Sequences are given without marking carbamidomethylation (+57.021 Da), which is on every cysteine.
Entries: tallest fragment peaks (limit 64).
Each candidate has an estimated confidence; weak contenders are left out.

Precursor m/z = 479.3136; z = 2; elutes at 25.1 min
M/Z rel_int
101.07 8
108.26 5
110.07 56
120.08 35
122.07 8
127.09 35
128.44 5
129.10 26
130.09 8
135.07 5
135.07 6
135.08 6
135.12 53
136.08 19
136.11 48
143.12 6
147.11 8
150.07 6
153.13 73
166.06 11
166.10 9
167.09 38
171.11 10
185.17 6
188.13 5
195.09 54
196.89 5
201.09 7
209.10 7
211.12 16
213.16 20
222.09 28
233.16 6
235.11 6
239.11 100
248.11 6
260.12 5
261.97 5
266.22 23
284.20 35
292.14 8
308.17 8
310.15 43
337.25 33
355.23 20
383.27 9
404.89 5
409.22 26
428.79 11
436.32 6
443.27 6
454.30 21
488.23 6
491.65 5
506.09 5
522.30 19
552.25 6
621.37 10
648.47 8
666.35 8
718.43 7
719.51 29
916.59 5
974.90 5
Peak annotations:
153.13 → y_1+ +K(+6)
266.22 → y_2+ +L
337.25 → y_3+ +A
436.32 → y_4+ +V
648.47 → y_6+ +VL
719.51 → y_7+ +A
428.79 → y_8++ +H
239.11 → b_2+ +TH
310.15 → b_3+ +A
409.22 → b_4+ +V
522.30 → b_5+ +L
621.37 → b_6+ +V
135.12 → y_1-H2O+
136.11 → y_1-NH3+
292.14 → b_3-H2O+
211.12 → a_2+
143.12 → AV-CO internal
171.11 → AV internal
185.17 → VL-CO internal
209.10 → HA internal
213.16 → VL internal
284.20 → AVL internal
308.17 → HAV internal
383.27 → AVLV internal
110.07 → imm. H
Best hit: THAVLVALK(+6) (99%)
Modifications: a heavy SILAC label on K9 | Molecular formula: C38[13C]6H78N12O11 | Precursor mass error: +1.3 ppm | Cleavages seen: 8 of 8 | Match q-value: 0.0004 | Species: Mus musculus | Neutral mass: 956.613 Da

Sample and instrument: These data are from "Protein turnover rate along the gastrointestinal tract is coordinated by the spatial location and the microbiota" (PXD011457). The sample is from Mus musculus. Recorded for this sample: treatment: germ-free. Protein digestion was performed with trypsin. MS2 fragmentation method: HCD.